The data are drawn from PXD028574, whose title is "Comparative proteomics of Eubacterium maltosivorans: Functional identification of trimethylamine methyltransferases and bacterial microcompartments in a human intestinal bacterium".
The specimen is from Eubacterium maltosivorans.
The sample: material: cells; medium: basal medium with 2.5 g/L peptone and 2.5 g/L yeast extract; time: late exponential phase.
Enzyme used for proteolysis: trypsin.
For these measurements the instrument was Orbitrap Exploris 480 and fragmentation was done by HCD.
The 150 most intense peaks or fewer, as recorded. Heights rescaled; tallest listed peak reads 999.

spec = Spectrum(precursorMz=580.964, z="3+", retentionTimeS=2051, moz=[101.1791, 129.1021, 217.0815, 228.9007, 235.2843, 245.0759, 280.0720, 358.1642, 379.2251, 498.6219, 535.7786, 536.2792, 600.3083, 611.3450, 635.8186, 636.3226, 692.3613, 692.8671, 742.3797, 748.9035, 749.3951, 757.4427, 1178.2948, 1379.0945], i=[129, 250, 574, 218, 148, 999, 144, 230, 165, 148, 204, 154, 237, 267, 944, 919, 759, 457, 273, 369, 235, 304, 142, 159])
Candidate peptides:
1) DELIAEAEKMHIWR	confident
Modifications: none
Molecular formula: C77H121N21O23S
Theoretical neutral mass: 1739.8665 Da
Cleavages seen: 7 of 13
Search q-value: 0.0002
Protein match: Butyryl-CoA:acetate CoA-transferase (CPZ25_020360, A0A4P9CD14)
Position in protein: 431-444
Species: Eubacterium maltosivorans
Fragment ions: 245.0759 is b2+, 635.8186 is y10++, 636.3226 is y10++ iso1, 692.3613 is y11++, 217.0815 is a2+, 692.8671 is y11++ iso1, 748.9035 is y12++, 742.3797 is y5+, 611.3450 is y4+, 600.3083 is y9++, 358.1642 is b3+, 535.7786 is y8++, 536.2792 is y8++ iso1